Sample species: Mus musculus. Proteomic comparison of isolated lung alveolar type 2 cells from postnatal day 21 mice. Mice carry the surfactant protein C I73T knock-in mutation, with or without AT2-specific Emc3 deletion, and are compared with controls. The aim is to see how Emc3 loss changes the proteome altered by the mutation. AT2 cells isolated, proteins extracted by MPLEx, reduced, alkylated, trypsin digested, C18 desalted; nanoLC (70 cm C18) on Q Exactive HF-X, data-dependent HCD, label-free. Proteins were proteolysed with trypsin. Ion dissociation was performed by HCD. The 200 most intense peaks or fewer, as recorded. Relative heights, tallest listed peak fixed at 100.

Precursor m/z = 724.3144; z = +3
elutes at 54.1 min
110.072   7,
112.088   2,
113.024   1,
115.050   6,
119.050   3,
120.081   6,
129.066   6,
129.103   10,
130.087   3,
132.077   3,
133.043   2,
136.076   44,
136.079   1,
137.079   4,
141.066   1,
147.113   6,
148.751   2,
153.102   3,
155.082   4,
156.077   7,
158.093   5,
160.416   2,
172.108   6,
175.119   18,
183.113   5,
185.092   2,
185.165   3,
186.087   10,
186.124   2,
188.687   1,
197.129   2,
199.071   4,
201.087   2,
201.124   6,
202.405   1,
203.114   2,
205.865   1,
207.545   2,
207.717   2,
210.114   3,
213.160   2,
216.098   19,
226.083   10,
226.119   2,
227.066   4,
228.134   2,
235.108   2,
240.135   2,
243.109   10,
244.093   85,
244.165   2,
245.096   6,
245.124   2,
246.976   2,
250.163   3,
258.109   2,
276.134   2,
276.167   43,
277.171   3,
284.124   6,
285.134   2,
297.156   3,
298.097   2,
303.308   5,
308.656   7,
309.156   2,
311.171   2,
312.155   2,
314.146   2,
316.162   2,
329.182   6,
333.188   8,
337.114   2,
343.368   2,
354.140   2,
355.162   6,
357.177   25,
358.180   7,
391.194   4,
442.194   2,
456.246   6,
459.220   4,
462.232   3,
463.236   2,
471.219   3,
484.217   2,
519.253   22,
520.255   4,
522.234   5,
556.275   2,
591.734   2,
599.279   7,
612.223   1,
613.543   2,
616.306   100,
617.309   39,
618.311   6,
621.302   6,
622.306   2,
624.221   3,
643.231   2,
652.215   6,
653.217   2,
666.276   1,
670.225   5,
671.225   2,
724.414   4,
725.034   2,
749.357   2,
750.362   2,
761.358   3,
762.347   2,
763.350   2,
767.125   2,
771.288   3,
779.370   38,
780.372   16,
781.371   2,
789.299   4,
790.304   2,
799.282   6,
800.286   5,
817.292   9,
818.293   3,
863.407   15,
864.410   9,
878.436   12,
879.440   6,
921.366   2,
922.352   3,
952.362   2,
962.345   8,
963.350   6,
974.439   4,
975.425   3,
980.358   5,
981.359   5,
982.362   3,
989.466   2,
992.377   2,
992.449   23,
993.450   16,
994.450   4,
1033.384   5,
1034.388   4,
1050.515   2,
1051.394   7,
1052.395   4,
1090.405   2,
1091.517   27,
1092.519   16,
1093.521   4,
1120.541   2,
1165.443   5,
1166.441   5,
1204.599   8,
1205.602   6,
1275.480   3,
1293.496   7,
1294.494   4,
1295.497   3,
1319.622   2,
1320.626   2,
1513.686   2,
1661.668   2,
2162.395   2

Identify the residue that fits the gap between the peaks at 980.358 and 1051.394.
The spacing comes out at 71.036. That corresponds to alanine (A), residue mass 71.037.

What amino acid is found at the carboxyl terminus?
That is arginine (R).

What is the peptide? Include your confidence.
- ENEC(+57.02)HFYAGGQVYPGEASR	very high

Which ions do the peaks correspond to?
175.119 (y(1)), 333.188 (y(3)), 462.232 (y(4)), 519.253 (y(5)), 616.306 (y(6)), 308.656 (y(6)++), 779.370 (y(7)), 878.436 (y(8)), 1120.541 (y(11)), 244.093 (b(2)), 670.225 (b(5)), 817.292 (b(6)), 980.358 (b(7)), 1051.394 (b(8)), 1165.443 (b(10)), 1293.496 (b(11)), 158.093 (y(1)-NH3), 245.124 (y(2)-NH3), 316.162 (y(3)-NH3), 599.279 (y(6)-NH3), 761.358 (y(7)-H2O), 762.347 (y(7)-NH3), 989.466 (y(9)-NH3), 226.083 (b(2)-H2O), 227.066 (b(2)-NH3), 652.215 (b(5)-H2O), 799.282 (b(6)-H2O), 962.345 (b(7)-H2O), 1033.384 (b(8)-H2O), 1090.405 (b(9)-H2O), 1275.480 (b(11)-H2O), 216.098 (a(2)), 789.299 (a(6)), 952.362 (a(7)), 115.050 (internal-GG), 129.066 (internal-AG), 155.082 (internal-PG), 186.087 (internal-GQ), 201.087 (internal-EA), 228.134 (internal-QV), 235.108 (internal-YA), 243.109 (internal-GGQ), 258.109 (internal-GEA), 284.124 (internal-PGE), 285.134 (internal-HF), 298.097 (internal-C(+57.02)H), 314.146 (internal-AGGQ), 355.162 (internal-PGEA), 442.194 (internal-PGEAS), 110.072 (imm(H)), 112.088 (imm(R-NH3)), 120.081 (imm(F)), 133.043 (imm(C(cam))), 136.076 (imm(Y)), 137.079 (imm(Y) 13C), 245.096 (b(2) 13C), 309.156 (y(6)++ 13C), 463.236 (y(4) 13C), 520.255 (y(5) 13C), 617.309 (y(6) 13C), 618.311 (y(6) 13C2), 653.217 (b(5)-H2O 13C), 671.225 (b(5) 13C), 763.350 (y(7)-NH3 13C), 780.372 (y(7) 13C), 781.371 (y(7) 13C2), 790.304 (a(6) 13C), 800.286 (b(6)-H2O 13C), 818.293 (b(6) 13C), 879.440 (y(8) 13C), 963.350 (b(7)-H2O 13C), 981.359 (b(7) 13C), 982.362 (b(7) 13C2), 1034.388 (b(8)-H2O 13C), 1052.395 (b(8) 13C), 1166.441 (b(10) 13C), 1294.494 (b(11) 13C), 1295.497 (b(11) 13C2)